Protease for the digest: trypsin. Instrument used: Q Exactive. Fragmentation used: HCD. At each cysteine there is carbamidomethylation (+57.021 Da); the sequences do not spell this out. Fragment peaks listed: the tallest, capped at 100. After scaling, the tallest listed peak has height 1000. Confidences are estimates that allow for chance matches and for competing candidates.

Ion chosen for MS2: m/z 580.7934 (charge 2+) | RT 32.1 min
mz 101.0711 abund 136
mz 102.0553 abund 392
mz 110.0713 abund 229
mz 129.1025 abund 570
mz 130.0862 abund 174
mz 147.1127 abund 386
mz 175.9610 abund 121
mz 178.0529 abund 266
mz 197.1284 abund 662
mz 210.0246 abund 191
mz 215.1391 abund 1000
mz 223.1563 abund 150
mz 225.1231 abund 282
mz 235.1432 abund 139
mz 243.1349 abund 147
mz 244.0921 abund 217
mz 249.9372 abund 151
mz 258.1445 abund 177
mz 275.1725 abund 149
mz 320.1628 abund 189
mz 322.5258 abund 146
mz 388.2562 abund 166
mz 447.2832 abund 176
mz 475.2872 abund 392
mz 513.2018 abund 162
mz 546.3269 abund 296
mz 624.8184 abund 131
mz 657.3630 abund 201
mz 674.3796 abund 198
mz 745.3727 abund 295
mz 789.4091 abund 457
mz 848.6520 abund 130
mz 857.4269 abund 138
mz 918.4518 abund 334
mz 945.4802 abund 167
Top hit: ELEDQASLQK
Match confidence: 99%
Other candidates: nothing close
PTMs: none
Monoisotopic mass: 1159.5721 Da
Bonds covered: 8 of 9
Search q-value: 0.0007
Order not shown by the fragments: E1-L2
Labelled peaks:
- 101.0711: immonium Q
- 102.0553: a1
- 129.1025: y1-H2O
- 130.0862: y1-NH3
- 147.1127: y1
- 215.1391: a2
- 225.1231: b2-H2O
- 243.1349: b2
- 244.0921: internal DQ
- 258.1445: y2-NH3
- 275.1725: y2
- 388.2562: y3
- 475.2872: y4
- 546.3269: y5
- 657.3630: y6-NH3
- 674.3796: y6
- 789.4091: y7
- 918.4518: y8